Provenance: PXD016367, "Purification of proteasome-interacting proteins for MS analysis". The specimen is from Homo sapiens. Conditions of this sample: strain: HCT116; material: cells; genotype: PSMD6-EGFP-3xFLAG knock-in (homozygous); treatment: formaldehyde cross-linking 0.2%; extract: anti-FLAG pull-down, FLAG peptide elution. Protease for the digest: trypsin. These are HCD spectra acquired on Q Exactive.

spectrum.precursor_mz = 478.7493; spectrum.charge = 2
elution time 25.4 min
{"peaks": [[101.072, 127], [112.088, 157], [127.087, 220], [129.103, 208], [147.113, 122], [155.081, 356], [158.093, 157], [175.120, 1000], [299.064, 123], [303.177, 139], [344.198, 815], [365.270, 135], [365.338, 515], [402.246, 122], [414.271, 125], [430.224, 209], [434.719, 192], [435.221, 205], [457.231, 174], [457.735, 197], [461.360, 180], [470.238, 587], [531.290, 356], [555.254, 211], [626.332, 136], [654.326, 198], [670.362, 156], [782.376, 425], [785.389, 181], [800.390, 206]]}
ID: [+26.0157]-AGDREVQR
Match probability: 0.85
Mods: an acetaldehyde adduct on the N-terminus | Bonds covered: 7 of 7 | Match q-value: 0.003 | Species: Homo sapiens | Residues whose order the peaks leave open: none
Matched peaks: 175.120 is y1, 303.177 is y2, 402.246 is y3, 531.290 is y4, 344.198 is y5(2+), 430.224 is y7(2+), 155.081 is b2, 555.254 is b5, 654.326 is b6, 782.376 is b7, 158.093 is y1-17, 670.362 is y5-17, 785.389 is y6-17, 127.087 is a2, 470.238 is precursor-17(2+), 101.072 is imm Q, 112.088 is imm R-17